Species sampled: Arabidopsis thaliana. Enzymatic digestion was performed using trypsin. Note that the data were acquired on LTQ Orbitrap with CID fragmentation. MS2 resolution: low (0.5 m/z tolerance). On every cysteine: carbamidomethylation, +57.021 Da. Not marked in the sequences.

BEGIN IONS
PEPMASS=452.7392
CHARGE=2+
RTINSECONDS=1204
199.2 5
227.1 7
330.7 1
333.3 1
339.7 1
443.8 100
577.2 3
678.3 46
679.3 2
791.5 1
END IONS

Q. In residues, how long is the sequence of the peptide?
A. 8 amino acid residues.

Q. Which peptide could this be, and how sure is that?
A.
- ILTEDSAR (99%)

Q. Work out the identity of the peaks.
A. parent-H2O^2 at 443.8; y6 at 678.3; b2 at 227.1; a2 at 199.2; y5 at 577.2; y6 isotope at 679.3; y3 at 333.3

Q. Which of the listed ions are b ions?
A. b2.

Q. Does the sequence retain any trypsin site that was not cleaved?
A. The peptide contains none.

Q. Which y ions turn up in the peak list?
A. y3, y5 and y6.